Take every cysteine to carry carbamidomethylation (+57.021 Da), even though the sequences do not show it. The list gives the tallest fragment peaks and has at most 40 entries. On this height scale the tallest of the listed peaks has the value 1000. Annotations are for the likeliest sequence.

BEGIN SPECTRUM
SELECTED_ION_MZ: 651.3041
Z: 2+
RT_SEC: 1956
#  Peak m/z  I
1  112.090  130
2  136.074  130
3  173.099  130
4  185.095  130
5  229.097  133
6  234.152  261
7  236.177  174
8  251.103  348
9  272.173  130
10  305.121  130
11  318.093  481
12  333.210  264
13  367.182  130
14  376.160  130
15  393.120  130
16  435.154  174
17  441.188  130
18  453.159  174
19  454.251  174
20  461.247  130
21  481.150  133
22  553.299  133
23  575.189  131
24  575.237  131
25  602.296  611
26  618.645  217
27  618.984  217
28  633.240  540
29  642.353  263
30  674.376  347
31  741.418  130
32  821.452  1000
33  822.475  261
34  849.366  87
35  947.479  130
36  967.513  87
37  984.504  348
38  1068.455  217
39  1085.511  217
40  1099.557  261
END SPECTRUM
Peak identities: 333.21 is y3 +VSK, 674.38 is y6 +NNI, 821.45 is y7 +F, 984.50 is y8 +Y, 1099.56 is y9 +D, 318.09 is b3 +SDD, 481.15 is b4 +Y, 1068.46 is b9, 453.16 is a4, 376.16 is internal FNN, 136.07 is Y immonium
Interpretation: SDDYFNNIVSK 99%
PTMs: none | Precursor error: +0.1 ppm | Residues whose order the peaks leave open: S1-D2, N6-I8, S10-K11

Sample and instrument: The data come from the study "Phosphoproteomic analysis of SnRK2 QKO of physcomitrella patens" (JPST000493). Sample details: organism: Physcomitrella patens. Protease: trypsin. The spectra were recorded on TripleTOF 5600.